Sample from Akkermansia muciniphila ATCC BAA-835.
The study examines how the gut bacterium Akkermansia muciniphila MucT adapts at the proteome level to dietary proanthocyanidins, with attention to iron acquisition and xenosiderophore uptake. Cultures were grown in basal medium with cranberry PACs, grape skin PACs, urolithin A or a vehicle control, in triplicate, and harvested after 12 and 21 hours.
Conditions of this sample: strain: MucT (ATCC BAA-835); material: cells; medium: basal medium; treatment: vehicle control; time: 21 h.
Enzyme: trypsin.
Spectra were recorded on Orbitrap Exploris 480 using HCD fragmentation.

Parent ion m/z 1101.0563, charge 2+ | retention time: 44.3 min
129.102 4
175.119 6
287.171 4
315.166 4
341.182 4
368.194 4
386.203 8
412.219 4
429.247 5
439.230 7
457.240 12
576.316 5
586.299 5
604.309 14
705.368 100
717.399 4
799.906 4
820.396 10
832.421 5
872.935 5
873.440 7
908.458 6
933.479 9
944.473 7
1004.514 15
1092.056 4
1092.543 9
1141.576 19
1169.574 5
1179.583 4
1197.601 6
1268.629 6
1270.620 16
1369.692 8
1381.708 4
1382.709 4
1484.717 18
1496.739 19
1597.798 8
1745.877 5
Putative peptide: SGGLAAFIDVEHALDPQYAAR (0.99)
PTMs: none
Molecular formula: C98H149N27O31
Monoisotopic mass: 2200.0913 Da
Precursor mass error: +3.1 ppm
Share of listed intensity explained: 92%
Bond coverage: 13 of 20
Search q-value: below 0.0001
Measured neutral mass: 2200.098 Da
Residues the ladder does not order: S1-L4, P16-A20
Matched peaks:
y(1) 175.119
y(6) 705.368
y(7) 820.396
y(8) 933.479
y(9) 1004.514
y(10) 1141.576
y(11) 1270.620
y(12) 1369.692
y(13) 1484.717
y(14) 1597.798
y(15)(2+) 872.935
y(16)(2+) 908.458
b(4) 315.166
b(5) 386.203
b(6) 457.240
b(7) 604.309
b(8) 717.399
b(9) 832.421
b(12) 1197.601
b(13) 1268.629
b(14) 1381.708
b(15) 1496.739
b(5)-18 368.194
b(6)-18 439.230
b(7)-18 586.299
b(12)-18 1179.583
a(4) 287.171
a(6) 429.247
a(7) 576.316
prec-18(2+) 1092.056
prec-17(2+) 1092.543
y(15)(2+) iso1 873.440
b(14) iso1 1382.709